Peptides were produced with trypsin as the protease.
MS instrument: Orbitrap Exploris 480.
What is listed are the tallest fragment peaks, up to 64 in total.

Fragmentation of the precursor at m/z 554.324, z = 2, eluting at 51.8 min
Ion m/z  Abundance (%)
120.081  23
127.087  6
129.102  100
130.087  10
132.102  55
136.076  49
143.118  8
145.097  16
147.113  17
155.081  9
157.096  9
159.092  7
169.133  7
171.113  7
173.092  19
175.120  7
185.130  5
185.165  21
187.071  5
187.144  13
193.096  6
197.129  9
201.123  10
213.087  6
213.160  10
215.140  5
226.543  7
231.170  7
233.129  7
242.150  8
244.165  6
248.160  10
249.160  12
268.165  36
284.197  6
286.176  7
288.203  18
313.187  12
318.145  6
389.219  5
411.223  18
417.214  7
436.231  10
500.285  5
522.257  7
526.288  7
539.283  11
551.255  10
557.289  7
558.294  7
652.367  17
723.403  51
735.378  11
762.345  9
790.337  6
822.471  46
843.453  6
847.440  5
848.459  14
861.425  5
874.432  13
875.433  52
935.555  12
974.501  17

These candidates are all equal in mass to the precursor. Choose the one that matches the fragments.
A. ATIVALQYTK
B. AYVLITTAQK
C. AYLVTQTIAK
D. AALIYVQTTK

Answer: A, ATIVALQYTK.

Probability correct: 99%
Fragment matches: y(1)-H2O 129.102, y(1)-NH3 130.087, imm. Y 136.076, a(2) 145.097, y(1) 147.113, b(2)-H2O 155.081, b(2) 173.092, y(2) 248.160, b(3)-H2O 268.165, int. IVA 284.197, b(3) 286.176, int. ALQ 313.187, y(3) 411.223, y(4)-NH3 522.257, y(4) 539.283, y(5) 652.367, y(6) 723.403, y(7) 822.471, b(8)-NH3 843.453, y(8) 935.555